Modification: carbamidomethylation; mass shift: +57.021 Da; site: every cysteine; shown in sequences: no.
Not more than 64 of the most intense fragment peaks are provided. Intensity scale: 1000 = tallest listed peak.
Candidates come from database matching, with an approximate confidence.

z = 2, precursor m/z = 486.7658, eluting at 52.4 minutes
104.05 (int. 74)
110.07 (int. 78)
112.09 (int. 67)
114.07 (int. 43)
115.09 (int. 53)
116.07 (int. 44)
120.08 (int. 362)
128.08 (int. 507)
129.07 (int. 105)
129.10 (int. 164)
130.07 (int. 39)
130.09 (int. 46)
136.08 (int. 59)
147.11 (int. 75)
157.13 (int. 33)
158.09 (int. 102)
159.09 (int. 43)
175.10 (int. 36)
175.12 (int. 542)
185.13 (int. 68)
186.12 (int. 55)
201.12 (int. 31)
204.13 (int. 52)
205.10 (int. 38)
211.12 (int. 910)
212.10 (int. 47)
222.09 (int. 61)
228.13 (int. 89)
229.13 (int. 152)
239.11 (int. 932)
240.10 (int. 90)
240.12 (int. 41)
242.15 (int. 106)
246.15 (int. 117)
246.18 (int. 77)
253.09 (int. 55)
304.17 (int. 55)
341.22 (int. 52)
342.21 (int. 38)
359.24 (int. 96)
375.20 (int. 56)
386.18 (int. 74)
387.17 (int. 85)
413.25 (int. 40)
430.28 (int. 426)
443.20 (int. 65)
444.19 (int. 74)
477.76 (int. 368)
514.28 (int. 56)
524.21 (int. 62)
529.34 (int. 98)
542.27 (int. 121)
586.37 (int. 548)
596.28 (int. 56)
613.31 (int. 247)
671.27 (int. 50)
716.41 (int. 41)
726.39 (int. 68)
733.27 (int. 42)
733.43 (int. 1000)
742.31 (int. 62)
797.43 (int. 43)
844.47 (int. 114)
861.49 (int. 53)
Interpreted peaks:
175.12 y_1
246.15 y_2
359.24 y_3
430.28 y_4
529.34 y_5
586.37 y_6
733.43 y_7
861.49 y_8
240.10 b_2
387.17 b_3
444.19 b_4
158.09 y_1-NH3
229.13 y_2-NH3
342.21 y_3-NH3
413.25 y_4-NH3
716.41 y_7-NH3
844.47 y_8-NH3
222.09 b_2-H2O
596.28 b_6-H2O
212.10 a_2
477.76 precursor-H2O++
157.13 int(AI-CO)
185.13 int(AI)
205.10 int(FG)
228.13 int(GVA)
304.17 int(FGV)
341.22 int(GVAI)
375.20 int(FGVA)
112.09 Imm-R-NH3
120.08 Imm-F
Likeliest peptide: [Gln->pyro-Glu]-QQFGVAIAR
Confidence in the match: 0.99
Also possible: n/a
Mods: cyclisation to pyroglutamate on the N-terminus; Chemical formula: C44H69N13O12; Cleavages seen: 8 of 8; Protein match: Acyl-CoA dehydrogenase (Rmet_0945, Q1LPU5); Organism: Cupriavidus metallidurans; Neutral mass: 971.517 Da

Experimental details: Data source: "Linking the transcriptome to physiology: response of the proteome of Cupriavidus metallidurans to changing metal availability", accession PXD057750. Species of origin: Cupriavidus metallidurans CH34. Proteins were proteolysed with trypsin. Instrument: Orbitrap Exploris 480, HCD.